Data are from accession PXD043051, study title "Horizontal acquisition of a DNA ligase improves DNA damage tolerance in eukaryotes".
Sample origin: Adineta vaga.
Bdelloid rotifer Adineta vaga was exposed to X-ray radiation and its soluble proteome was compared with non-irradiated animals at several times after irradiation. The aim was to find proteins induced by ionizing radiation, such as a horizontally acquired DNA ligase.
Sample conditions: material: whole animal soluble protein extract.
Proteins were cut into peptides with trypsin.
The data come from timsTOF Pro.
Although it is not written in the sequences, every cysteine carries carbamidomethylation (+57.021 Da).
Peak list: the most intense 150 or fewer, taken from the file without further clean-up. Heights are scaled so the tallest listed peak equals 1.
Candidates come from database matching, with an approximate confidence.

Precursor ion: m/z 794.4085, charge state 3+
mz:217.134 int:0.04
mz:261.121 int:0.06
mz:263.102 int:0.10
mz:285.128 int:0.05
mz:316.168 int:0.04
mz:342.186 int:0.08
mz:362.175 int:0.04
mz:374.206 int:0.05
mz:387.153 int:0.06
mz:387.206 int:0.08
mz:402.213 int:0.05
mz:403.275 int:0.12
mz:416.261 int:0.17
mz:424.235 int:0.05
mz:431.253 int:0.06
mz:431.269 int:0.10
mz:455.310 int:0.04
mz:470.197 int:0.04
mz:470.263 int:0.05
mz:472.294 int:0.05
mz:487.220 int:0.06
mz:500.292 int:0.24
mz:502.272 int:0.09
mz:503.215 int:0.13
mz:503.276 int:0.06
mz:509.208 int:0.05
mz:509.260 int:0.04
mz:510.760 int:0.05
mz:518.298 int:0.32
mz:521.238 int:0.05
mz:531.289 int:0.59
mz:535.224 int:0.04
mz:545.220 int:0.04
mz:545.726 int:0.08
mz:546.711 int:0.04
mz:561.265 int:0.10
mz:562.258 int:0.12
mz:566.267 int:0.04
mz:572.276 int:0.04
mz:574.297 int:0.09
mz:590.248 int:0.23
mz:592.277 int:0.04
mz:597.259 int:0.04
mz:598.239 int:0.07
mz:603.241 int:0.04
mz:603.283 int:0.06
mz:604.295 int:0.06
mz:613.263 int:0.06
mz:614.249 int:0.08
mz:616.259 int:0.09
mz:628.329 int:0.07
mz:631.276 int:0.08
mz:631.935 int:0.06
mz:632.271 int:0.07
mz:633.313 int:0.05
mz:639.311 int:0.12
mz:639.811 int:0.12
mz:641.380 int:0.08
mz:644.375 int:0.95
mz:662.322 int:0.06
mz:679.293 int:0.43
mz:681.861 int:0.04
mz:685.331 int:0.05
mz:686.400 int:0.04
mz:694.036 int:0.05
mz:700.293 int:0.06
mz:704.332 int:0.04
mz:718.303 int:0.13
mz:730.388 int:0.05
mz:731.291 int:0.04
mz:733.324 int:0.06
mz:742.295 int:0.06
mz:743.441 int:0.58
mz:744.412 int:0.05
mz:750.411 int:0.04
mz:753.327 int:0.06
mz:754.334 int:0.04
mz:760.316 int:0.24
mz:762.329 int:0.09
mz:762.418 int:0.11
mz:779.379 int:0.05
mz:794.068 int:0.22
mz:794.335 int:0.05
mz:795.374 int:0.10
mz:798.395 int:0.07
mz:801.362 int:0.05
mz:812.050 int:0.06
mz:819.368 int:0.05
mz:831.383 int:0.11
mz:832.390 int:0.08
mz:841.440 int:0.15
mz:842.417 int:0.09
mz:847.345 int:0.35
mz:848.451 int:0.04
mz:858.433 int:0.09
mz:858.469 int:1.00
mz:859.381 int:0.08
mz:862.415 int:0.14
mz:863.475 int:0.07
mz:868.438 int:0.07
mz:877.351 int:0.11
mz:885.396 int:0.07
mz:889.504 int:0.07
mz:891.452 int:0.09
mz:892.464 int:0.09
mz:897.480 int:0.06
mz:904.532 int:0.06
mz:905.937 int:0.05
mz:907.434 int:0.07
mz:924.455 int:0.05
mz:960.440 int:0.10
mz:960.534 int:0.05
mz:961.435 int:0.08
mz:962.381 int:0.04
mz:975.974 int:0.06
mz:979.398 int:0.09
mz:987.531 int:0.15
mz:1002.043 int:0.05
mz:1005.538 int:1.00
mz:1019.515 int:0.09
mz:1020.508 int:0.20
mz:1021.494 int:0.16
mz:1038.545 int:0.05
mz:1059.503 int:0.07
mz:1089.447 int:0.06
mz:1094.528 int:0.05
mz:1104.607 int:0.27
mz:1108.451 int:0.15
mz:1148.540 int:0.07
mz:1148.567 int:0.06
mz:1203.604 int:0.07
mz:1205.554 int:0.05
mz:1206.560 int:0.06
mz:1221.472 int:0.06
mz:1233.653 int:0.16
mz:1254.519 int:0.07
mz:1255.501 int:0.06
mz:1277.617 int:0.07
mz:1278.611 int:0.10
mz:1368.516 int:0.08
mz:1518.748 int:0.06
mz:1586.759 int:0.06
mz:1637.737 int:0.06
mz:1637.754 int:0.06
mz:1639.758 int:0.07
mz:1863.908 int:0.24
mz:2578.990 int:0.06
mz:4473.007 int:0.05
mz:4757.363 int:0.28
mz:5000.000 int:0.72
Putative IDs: {"IGFLSPFEEQEVFDVIDQLR": "confident"}
Mods: none
Formula: C110H165N25O34
Precursor error: +3.6 ppm
Bonds covered: 13 of 19
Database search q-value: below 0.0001
From protein: PWWP domain-containing protein (EDS130_LOCUS5897, A0A813U1H0)
Position in protein: 463-482
Observed mass: 2380.204 Da
Order not fixed by the main ion series: I1-L4, P6-F7, Q18-R20
Ions assigned: 416.261 [y3], 531.289 [y4], 644.375 [y5], 743.441 [y6], 858.469 [y7], 1005.538 [y8], 1104.607 [y9], 1233.653 [y10], 1863.908 [y15], 975.974 [y16^2+], 431.269 [b4], 518.298 [b5], 762.418 [b7], 891.452 [b8], 1020.508 [b9], 1148.567 [b10], 1277.617 [b11], 841.440 [y7-NH3], 987.531 [y8-H2O], 500.292 [b5-H2O], 744.412 [b7-H2O], 263.102 [internal FD], 387.153 [internal EEQ], 470.263 [internal IDQL], 503.215 [internal PFEE], 631.276 [internal PFEEQ], 760.316 [internal PFEEQE], 1278.611 [b11 iso1]